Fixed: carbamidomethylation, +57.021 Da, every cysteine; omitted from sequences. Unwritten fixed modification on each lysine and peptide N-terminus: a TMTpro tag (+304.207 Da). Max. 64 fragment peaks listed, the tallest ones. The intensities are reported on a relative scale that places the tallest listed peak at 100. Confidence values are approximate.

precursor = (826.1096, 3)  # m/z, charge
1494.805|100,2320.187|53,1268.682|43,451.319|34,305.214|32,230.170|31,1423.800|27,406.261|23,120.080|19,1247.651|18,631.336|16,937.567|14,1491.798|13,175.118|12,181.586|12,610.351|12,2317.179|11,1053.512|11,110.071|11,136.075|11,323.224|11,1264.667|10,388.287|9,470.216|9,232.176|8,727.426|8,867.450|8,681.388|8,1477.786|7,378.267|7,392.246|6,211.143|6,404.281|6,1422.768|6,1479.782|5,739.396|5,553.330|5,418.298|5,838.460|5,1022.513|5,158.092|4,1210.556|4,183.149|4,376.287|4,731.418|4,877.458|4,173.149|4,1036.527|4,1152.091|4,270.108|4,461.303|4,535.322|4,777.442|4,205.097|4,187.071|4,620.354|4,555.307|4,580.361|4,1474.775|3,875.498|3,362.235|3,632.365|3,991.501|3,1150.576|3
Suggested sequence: TFGAGEADCGLRPLFEK (99%)
Mods: only the fixed ones
Formula: C98[13C]14H176N24[15N]4O32S
Theoretical neutral mass: 2475.3077 Da
Precursor error: -0.3 ppm
Observed mass: 2475.307 Da
Assignments: 120.080 immonium F, 305.214 whole tag, 378.267 a1, 406.261 b1, 451.319 y1, 535.322 b2-18, 553.330 b2, 580.361 y2, 610.351 b3, 681.388 b4, 727.426 y3, 867.450 b6, 937.567 y5, 1053.512 b8, 1423.800 y9

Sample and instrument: Organism of origin: Mus musculus. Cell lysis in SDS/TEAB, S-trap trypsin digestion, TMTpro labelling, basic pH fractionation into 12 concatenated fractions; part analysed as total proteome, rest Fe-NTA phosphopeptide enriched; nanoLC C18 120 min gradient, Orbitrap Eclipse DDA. The peptides result from digestion with trypsin.